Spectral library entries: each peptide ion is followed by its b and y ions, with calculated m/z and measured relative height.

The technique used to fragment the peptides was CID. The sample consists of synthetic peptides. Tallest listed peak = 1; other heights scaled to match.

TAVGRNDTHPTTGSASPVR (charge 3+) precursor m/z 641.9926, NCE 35
1. [186.124, 0.001] y3++
2. [243.145, 0.001] b5++
3. [265.158, 0.001] y5++
4. [272.160, 0.008] b3
5. [274.187, 0.005] y2
6. [300.167, 0.008] b6++
7. [308.674, 0.003] y6++
8. [329.182, 0.001] b4
9. [337.185, 0.003] y7++
10. [357.680, 0.006] b7++
11. [371.240, 0.028] y3
12. [408.204, 0.009] b8++
13. [438.233, 0.006] y9++
14. [458.272, 0.075] y4
15. [476.733, 0.312] b9++
16. [485.283, 0.011] b5
17. [486.759, 0.393] y10++
18. [525.260, 0.028] b10++
19. [529.309, 0.052] y5
20. [555.289, 0.048] y11++
21. [575.784, 0.080] b11++
22. [599.326, 0.018] b6
23. [605.812, 0.518] y12++
24. [616.341, 0.103] y6
25. [626.307, 0.045] b12++
26. [654.818, 0.015] b13++
27. [663.326, 0.001] y13++
28. [673.363, 0.228] y7
29. [698.334, 0.025] b14++
30. [714.353, 1.000] b7
31. [720.347, 0.015] y14++
32. [733.853, 0.028] b15++
33. [774.410, 0.359] y8
34. [777.369, 0.052] b16++
35. [798.398, 0.021] y15++
36. [815.401, 0.149] b8
37. [825.895, 0.008] b17++
38. [826.909, 0.054] y16++
39. [875.429, 0.228] b18++
40. [875.458, 0.228] y9
41. [876.443, 0.146] y17++
42. [952.460, 0.707] b9
43. [972.511, 0.812] y10
44. [1049.512, 0.004] b10
45. [1109.570, 0.001] y11
46. [1150.560, 0.001] b11
47. [1210.617, 0.001] y12
48. [1308.629, 0.001] b13

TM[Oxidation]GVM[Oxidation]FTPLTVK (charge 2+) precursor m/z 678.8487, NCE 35
1. [246.181, 0.047] y2
2. [249.090, 0.169] b2
3. [306.112, 0.094] b3
4. [347.229, 0.102] y3
5. [403.245, 0.001] y7++
6. [405.180, 0.250] b4
7. [460.313, 0.020] y4
8. [476.762, 0.046] y8++
9. [526.296, 0.011] y9++
10. [552.216, 0.116] b5
11. [554.807, 0.037] y10++
12. [557.366, 0.669] y5
13. [628.325, 0.096] y11++
14. [658.413, 0.315] y6
15. [699.284, 0.073] b6
16. [800.332, 0.173] b7
17. [805.482, 0.429] y7
18. [897.384, 0.006] b8
19. [952.517, 0.888] y8
20. [1010.469, 0.075] b9
21. [1051.586, 0.104] y9
22. [1108.607, 1.000] y10
23. [1111.516, 0.051] b10
24. [1210.585, 0.060] b11
25. [1255.642, 0.004] y11

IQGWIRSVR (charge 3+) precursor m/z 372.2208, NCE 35
1. [175.119, 0.003] y1
2. [181.113, 0.001] y3++
3. [242.150, 0.092] b2
4. [259.164, 0.005] y4++
5. [274.187, 0.001] y2
6. [299.171, 0.004] b3
7. [315.706, 0.008] y5++
8. [377.722, 0.001] b6++
9. [408.746, 0.009] y6++
10. [437.256, 1.000] y7++
11. [470.772, 0.001] b8++
12. [485.251, 0.001] b4
13. [501.286, 0.306] y8++
14. [517.320, 0.001] y4
15. [598.335, 0.001] b5
16. [630.405, 0.001] y5
17. [754.436, 0.001] b6

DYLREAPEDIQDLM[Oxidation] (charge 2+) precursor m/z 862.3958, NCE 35
1. [279.098, 0.043] b2
2. [279.137, 0.043] y2
3. [392.182, 0.006] b3
4. [394.164, 0.068] y3
5. [423.211, 0.007] b7++
6. [522.223, 0.170] y4
7. [545.246, 0.008] b9++
8. [548.283, 0.047] b4
9. [601.788, 0.014] b10++
10. [635.307, 0.078] y5
11. [665.817, 0.025] b11++
12. [677.325, 0.084] b5
13. [723.331, 0.258] b12++
14. [723.351, 0.258] y12++
15. [748.362, 1.000] b6
16. [750.334, 0.082] y6
17. [779.873, 0.288] b13++
18. [804.882, 0.057] y13++
19. [845.415, 0.032] b7
20. [879.376, 0.010] y7
21. [974.458, 0.163] b8
22. [976.429, 0.846] y8
23. [1047.466, 0.070] y9
24. [1089.485, 0.138] b9
25. [1176.509, 0.042] y10
26. [1202.569, 0.420] b10
27. [1330.627, 0.250] b11
28. [1332.610, 0.040] y11
29. [1445.654, 0.115] b12
30. [1445.694, 0.115] y12
31. [1558.738, 0.153] b13
32. [1608.757, 0.001] y13

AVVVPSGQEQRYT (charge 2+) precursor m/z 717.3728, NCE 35
1. [270.181, 0.177] b3
2. [283.129, 0.008] y2
3. [369.250, 0.174] b4
4. [412.698, 0.001] y6++
5. [439.230, 0.025] y3
6. [441.209, 0.001] y7++
7. [466.302, 0.008] b5
8. [484.725, 0.001] y8++
9. [533.252, 0.323] y9++
10. [553.334, 0.008] b6
11. [567.289, 0.024] y4
12. [576.312, 0.060] b11++
13. [582.786, 0.325] y10++
14. [610.356, 0.005] b7
15. [632.320, 0.109] y11++
16. [657.844, 0.231] b12++
17. [681.854, 0.003] y12++
18. [696.331, 0.020] y5
19. [738.414, 0.010] b8
20. [824.390, 0.012] y6
21. [867.457, 0.016] b9
22. [881.411, 0.029] y7
23. [968.443, 0.025] y8
24. [995.516, 0.026] b10
25. [1065.496, 1.000] y9
26. [1151.617, 0.024] b11
27. [1164.564, 0.101] y10
28. [1263.633, 0.018] y11
29. [1314.680, 0.001] b12

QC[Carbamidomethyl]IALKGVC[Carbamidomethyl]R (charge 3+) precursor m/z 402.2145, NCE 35
1. [168.078, 0.001] y2++
2. [175.119, 0.039] y1
3. [246.123, 0.077] y4++
4. [289.096, 0.034] b2
5. [310.171, 1.000] y5++
6. [335.150, 0.132] y2
7. [366.713, 0.388] y6++
8. [386.213, 0.050] b7++
9. [402.181, 0.006] b3
10. [402.231, 0.006] y7++
11. [434.218, 0.060] y3
12. [458.773, 0.454] y8++
13. [473.218, 0.007] b4
14. [491.239, 0.633] y4
15. [515.762, 0.022] b9++
16. [538.789, 0.055] y9++
17. [586.302, 0.023] b5
18. [619.334, 0.125] y5
19. [714.397, 0.006] b6
20. [732.419, 0.004] y6
21. [771.418, 0.001] b7
22. [803.456, 0.001] y7